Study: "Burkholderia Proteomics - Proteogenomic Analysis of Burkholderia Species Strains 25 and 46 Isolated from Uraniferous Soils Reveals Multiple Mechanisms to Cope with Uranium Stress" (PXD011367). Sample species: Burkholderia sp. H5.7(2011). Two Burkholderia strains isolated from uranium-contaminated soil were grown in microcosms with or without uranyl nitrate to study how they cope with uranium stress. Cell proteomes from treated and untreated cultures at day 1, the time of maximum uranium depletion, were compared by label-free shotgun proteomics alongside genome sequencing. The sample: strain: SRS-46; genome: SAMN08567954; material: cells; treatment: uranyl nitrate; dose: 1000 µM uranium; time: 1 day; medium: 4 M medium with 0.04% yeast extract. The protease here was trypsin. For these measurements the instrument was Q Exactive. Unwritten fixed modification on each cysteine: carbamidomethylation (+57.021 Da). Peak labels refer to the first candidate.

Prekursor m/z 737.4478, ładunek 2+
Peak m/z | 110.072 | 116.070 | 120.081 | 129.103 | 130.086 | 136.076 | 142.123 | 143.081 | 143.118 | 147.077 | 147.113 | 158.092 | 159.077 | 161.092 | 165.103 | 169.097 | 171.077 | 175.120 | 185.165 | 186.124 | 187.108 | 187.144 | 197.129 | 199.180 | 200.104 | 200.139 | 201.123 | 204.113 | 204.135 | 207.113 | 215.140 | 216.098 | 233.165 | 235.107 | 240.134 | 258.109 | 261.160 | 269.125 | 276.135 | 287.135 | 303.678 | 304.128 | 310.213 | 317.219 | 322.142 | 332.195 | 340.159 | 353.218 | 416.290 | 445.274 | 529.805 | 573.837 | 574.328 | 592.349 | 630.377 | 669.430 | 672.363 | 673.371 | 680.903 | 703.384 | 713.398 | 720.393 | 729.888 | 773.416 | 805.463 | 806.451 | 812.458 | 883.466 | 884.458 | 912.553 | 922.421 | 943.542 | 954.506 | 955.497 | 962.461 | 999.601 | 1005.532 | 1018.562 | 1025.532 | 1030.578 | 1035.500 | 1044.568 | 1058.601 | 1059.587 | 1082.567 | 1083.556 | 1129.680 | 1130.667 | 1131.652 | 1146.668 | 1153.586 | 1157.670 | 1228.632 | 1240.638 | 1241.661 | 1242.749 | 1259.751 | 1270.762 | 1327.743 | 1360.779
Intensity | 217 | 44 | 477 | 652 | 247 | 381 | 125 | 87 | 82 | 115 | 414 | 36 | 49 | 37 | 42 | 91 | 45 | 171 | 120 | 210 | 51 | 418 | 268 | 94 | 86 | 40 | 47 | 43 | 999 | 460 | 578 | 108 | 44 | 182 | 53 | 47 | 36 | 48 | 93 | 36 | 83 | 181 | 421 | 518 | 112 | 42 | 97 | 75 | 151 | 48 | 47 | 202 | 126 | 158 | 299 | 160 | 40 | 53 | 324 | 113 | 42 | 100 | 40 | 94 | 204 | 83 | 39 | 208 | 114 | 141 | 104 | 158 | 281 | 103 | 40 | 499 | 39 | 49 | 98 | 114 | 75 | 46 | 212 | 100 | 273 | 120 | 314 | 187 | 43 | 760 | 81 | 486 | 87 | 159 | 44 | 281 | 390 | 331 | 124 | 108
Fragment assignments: 147.113 is y1+ +K, 204.135 is y2+ +G, 317.219 is y3+ +I, 416.290 is y4+ +V, 669.430 is y7+ +PGV, 999.601 is y10+ +SSR, 1146.668 is y11+ +F, 573.837 is y11++, 1259.751 is y12+ +I, 630.377 is y12++, 680.903 is y13++ +T, 215.140 is b2+ +IT, 805.463 is b7+, 1058.601 is b10+ +PGV, 529.805 is b10++, 1157.670 is b11+ +V, 1270.762 is b12+ +I, 129.103 is y1-H2O+, 130.086 is y1-NH3+, 186.124 is y2-H2O+, 187.108 is y2-NH3+, 197.129 is b2-H2O+, 310.213 is b3-H2O+, 187.144 is a2+, 1129.680 is a11+, 233.165 is internal IF-CO, 261.160 is internal IF, 353.218 is internal PGVV, 120.081 is immonium F
Possible identities:
1. ITIFSSRPGVVIGK (99%)
PTMs: none | Calculated monoisotopic mass: 1472.8715 Da | Precursor error: +6.5 ppm | Bonds covered: 9 of 13 | Protein: Small ribosomal subunit protein uS3 (rpsC, A0AB74D480) | Protein positions: 66-79 | Precursor neutral mass: 1472.881 Da
Likely co-fragmented peptide: AYSAGAAYQFQGLK, charge 2, m/z 737.87; its peaks: 235.107 is b2+, 322.142 is b3+, 445.274 is y4+, 592.349 is y5+, 883.466 is y7+, 954.506 is y8+, 1082.567 is y10+, 1240.638 is y12+